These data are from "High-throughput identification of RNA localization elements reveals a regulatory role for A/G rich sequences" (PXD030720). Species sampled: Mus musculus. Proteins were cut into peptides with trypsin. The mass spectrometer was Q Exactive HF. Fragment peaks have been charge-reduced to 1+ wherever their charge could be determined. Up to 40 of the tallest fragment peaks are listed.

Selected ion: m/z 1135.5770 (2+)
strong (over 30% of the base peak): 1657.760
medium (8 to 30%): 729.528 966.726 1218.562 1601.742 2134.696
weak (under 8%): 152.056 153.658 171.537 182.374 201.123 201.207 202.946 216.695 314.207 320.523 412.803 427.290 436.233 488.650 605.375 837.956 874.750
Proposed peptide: TVLLSVGPDAVFGPEGSPWEGR
Match probability: 0.60
Measured neutral mass: 2269.139 Da
Labelled peaks:
b2	201.123
b3	314.207
b4	427.290
y11	1218.562
y16	1657.760